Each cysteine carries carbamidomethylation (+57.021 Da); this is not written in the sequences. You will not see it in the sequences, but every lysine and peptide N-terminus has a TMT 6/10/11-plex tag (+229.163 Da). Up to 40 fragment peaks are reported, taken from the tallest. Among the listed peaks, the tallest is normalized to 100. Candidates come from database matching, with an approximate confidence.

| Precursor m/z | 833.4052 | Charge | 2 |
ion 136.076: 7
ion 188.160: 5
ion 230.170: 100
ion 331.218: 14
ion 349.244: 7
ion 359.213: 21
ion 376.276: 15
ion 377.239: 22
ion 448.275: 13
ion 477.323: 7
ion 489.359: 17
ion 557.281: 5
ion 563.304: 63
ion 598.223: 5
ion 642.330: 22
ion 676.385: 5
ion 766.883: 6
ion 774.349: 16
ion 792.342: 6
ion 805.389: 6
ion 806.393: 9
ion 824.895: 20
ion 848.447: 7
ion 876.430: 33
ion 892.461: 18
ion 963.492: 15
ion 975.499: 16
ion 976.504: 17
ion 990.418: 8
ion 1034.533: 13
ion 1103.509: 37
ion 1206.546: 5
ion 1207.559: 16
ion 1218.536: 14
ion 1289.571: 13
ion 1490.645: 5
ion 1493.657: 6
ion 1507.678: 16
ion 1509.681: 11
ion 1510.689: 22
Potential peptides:
1. FADLSEAANRNND | 0.99
Mods: only the fixed ones | Calculated monoisotopic mass: 1664.7957 Da | Precursor mass error: +0.1 ppm | Backbone bonds with an ion: 8 of 12 | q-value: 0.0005 | Protein match: Vimentin (VIM, P08670) | Position in protein: 295-307 | Organism: Homo sapiens | Peptide ends: one end was not made by the enzyme
Identified fragments: 230.17 [cleaved tag] | 349.24 [a(1)] | 377.24 [b(1)] | 448.28 [b(2)] | 563.30 [b(3)] | 676.39 [b(4)] | 766.88 [b(12)²⁺] | 774.35 [y(7)] | 824.90 [parent-NH3²⁺] | 892.46 [b(6)] | 963.49 [b(7)] | 990.42 [y(9)] | 1034.53 [b(8)] | 1103.51 [y(10)] | 1218.54 [y(11)] | 1289.57 [y(12)]

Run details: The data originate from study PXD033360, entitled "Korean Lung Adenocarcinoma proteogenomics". The sample was sourced from Homo sapiens. Recorded for this sample: material: lung tissue; clinical group: never-smoker lung adenocarcinoma without EGFR or ALK alteration; extract: tryptic peptides, high-pH reversed-phase fraction, global proteome; fraction: 9. Protease: trypsin. Setup: Q Exactive, HCD.